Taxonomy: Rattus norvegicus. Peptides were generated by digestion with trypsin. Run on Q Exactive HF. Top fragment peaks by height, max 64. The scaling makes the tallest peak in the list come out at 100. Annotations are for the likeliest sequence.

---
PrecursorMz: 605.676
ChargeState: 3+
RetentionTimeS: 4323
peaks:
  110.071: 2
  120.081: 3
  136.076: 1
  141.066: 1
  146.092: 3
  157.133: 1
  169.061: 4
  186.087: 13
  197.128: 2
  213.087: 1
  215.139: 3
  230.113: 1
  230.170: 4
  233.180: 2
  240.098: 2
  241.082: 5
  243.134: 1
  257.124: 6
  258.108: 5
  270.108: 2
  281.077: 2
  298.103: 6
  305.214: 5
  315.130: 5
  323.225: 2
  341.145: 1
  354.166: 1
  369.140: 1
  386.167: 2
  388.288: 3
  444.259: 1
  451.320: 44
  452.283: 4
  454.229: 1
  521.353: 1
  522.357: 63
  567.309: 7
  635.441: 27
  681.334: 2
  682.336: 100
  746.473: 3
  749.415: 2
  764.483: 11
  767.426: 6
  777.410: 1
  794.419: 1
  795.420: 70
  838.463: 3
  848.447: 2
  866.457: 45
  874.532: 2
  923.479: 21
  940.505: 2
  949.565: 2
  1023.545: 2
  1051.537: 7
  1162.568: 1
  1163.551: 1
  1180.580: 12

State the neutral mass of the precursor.
The calculation (m/z − 1.00728) × 3 returns 1814.006 Da.

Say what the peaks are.
451.320 -> y1 | 522.357 -> y2 | 635.441 -> y3 | 764.483 -> y4 | 949.565 -> y6 | 452.283 -> b1 | 567.309 -> b2 | 682.336 -> b3 | 795.420 -> b4 | 866.457 -> b5 | 923.479 -> b6 | 1051.537 -> b7 | 1180.580 -> b8 | 746.473 -> y4-H2O | 874.532 -> y5-H2O | 777.410 -> b4-H2O | 848.447 -> b5-H2O | 1162.568 -> b8-H2O | 1163.551 -> b8-NH3 | 767.426 -> a4 | 838.463 -> a5 | 1023.545 -> a7 | 186.087 -> internal GQ | 215.139 -> internal EL-CO | 230.113 -> internal QE-CO | 240.098 -> internal QE-H2O | 243.134 -> internal EL | 257.124 -> internal AGQ | 258.108 -> internal QE | 315.130 -> internal GQE | 386.167 -> internal AGQE | 120.081 -> immonium F | 305.214 -> intact tag

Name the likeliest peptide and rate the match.
[TMTpro]-FDDIAGQELAK[TMTpro]
Probability: 99%
Runners-up: none close

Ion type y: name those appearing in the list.
y1, y2, y3, y4 and y6.

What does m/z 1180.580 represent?
The signal at m/z 1180.580 is annotated b8: the first 8 residues (FDDIAGQE), charge 1+.